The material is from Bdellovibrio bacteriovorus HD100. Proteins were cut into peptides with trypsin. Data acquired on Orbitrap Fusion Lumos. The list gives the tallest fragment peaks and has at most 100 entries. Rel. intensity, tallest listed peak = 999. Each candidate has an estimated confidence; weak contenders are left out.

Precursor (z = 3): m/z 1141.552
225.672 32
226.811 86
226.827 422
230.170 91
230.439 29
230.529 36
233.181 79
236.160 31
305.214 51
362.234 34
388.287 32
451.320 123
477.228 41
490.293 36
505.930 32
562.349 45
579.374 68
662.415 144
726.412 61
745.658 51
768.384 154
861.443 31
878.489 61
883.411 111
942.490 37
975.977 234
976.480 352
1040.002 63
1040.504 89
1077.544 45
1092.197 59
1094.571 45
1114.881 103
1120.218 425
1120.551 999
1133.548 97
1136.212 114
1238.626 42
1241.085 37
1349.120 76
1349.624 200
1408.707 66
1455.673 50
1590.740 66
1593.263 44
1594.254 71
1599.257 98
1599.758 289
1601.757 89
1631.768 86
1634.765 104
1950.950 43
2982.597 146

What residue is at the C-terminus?
Lysine (K)

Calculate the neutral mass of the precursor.
3421.634 Da, which is the difference m/z − 1.00728 multiplied by 3.

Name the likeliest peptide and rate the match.
(tmtpro)-GQYDDVNRENLLNDQWSETDM(ox)QK(tmtpro) - 99%

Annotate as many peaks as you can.
* 1120.551 = parent-64^3 isotope
* 1120.218 = parent-64^3
* 976.480 = b14^2 isotope
* 975.977 = b14^2
* 1349.624 = b20^2 isotope
* 768.384 = b4
* 662.415 = y3-64
* 451.320 = y1
* 883.411 = b5
* 1040.504 = b15^2 isotope
* 1349.120 = b20^2
* 579.374 = y2
* 1408.707 = y9-64
* 1040.002 = b15^2
* 878.489 = y5-64
* 726.412 = y3
* 305.214 = tag ion
* 1455.673 = y9-17
* 562.349 = y2-17
* 1094.571 = y7-64
* 1950.950 = b14
* 1241.085 = b18^2
* 942.490 = y5
* 490.293 = b2
* 362.234 = b1
* 861.443 = b12^2

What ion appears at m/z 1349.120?
Assignment for m/z 1349.120: b20^2, i.e. the first 20 residues (GQYDDVNRENLLNDQWSETD), charge 2+.

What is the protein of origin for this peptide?
Penicillin-binding protein activator LpoB (Bd0220, Q6MR79), residues 50 to 72.